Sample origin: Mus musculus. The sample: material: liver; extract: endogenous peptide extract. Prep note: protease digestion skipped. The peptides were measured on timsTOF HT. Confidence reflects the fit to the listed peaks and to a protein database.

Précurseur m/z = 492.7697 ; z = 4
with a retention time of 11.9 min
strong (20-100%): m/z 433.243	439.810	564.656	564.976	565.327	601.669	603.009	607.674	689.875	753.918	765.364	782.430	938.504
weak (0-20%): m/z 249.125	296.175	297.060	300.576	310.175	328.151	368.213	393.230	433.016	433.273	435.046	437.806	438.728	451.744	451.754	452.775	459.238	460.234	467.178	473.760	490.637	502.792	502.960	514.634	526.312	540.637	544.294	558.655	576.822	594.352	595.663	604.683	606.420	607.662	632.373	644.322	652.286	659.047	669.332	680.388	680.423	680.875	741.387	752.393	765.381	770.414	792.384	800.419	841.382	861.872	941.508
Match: FEGKKPETLGSNTRLYK
Confidence: 99%
Modifications: none
Mass error: +1.0 ppm
Bonds covered: 9 of 16
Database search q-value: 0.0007
From protein: UDP-glucuronosyltransferase (Ugt2b34, Q8K154)
Measured neutral mass: 1967.050 Da
Order not shown by the fragments: G3-K4, P6-E7, S11-L15, Y16-K17
Ion assignments: y2 +YK (310.18); y8 (938.50); y10²⁺ +TL (576.82); y12²⁺ +PE (689.88); y13²⁺ +K (753.92); y15³⁺ +GK (564.66); y16³⁺ +E (607.66); b8²⁺ (459.24); b10²⁺ +LG (544.29); y12-H2O²⁺ (680.88); a2 (249.13); int(PET) (328.15)